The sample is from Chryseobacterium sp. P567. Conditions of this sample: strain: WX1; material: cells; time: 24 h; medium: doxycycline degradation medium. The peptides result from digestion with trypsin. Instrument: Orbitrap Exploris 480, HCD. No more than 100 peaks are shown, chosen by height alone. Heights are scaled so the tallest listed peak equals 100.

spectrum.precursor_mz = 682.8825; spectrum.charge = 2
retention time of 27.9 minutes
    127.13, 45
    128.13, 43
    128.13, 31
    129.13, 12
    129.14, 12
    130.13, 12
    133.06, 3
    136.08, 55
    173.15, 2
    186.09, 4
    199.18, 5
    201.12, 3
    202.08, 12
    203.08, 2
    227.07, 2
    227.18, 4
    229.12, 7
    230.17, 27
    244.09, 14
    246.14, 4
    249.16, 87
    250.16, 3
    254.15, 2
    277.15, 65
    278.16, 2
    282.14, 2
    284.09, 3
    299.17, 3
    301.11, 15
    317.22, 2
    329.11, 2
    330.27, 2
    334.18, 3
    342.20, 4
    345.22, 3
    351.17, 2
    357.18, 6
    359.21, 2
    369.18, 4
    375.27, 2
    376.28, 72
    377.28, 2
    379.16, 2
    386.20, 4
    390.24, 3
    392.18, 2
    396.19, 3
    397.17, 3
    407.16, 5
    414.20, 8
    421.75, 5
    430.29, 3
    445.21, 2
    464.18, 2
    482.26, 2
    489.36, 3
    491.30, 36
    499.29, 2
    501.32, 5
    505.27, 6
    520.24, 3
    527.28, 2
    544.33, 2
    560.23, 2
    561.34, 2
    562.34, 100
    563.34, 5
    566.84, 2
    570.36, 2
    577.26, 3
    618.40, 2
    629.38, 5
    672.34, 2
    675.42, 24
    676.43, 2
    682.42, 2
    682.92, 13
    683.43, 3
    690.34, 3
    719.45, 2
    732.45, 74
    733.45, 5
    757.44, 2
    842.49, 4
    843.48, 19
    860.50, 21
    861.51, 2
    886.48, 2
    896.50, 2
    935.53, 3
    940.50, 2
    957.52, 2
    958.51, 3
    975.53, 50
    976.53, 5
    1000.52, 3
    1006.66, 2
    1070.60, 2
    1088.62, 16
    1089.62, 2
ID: YLIDQGIADK(tmt) 99%
Calculated monoisotopic mass: 1363.7550 Da
Matched intensity: 86%
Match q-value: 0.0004
Precursor neutral mass: 1363.750 Da
Order not fixed by the main ion series: Y1-L2
Identified fragments:
- 376.28: y1
- 491.30: y2
- 562.34: y3
- 675.42: y4
- 732.45: y5
- 860.50: y6
- 975.53: y7
- 1088.62: y8
- 277.15: b2
- 390.24: b3
- 505.27: b4
- 690.34: b6
- 544.33: y3-H2O
- 842.49: y6-H2O
- 843.48: y6-NH3
- 421.75: y6-H2O++
- 957.52: y7-H2O
- 958.51: y7-NH3
- 1070.60: y8-H2O
- 672.34: b6-H2O
- 249.16: a2
- 186.09: int(QG)
- 199.18: int(LI-CO)
- 201.12: int(ID-CO)
- 227.18: int(LI)
- 229.12: int(ID)
- 244.09: int(DQ)
- 299.17: int(QGI)
- 301.11: int(DQG)
- 342.20: int(LID)
- 357.18: int(IDQ)
- 414.20: int(IDQG)
- 136.08: immonium Y
- 230.17: whole tag
- 127.13: tag reporter
- 128.13: tag reporter
- 128.13: tag reporter
- 129.13: tag reporter
- 129.14: tag reporter
- 130.13: tag reporter
- 250.16: a2 M+1
- 278.16: b2 M+1
- 377.28: y1 M+1
- 563.34: y3 M+1
- 676.43: y4 M+1
- 733.45: y5 M+1
- 861.51: y6 M+1
- 976.53: y7 M+1
- 1089.62: y8 M+1